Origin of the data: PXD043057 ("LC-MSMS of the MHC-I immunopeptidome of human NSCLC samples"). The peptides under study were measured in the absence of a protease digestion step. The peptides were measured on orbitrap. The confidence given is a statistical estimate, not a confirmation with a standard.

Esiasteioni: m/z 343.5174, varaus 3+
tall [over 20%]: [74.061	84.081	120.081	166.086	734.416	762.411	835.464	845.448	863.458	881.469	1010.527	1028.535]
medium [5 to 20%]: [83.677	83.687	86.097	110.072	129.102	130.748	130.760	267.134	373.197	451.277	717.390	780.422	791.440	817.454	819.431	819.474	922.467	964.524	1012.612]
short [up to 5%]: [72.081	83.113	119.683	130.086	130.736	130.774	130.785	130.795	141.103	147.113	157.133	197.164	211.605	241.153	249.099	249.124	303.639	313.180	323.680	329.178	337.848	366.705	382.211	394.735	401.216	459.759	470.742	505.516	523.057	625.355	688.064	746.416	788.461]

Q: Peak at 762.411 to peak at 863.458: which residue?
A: Gap: 101.047 | Match: threonine (T) | Residue mass: 101.048

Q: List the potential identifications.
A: APRRSGHTF, probability 0.98

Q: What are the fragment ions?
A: 734.416 a7, 762.411 b7, 120.081 imm F, 835.464 a8, 845.448 b8-H2O, 863.458 b8, 166.086 y1, 1028.535 parent, 74.061 imm T, 110.072 imm H, 267.134 y2, 373.197 b7-NH3²⁺, 241.153 b4²⁺, 625.355 b6, 313.180 b6²⁺, 470.742 y8-NH3²⁺, 249.124 y2-H2O, 141.103 a2

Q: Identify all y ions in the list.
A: y1 and y2.

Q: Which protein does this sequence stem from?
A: Phostensin (PPP1R18, Q6NYC8), residues 464 to 472.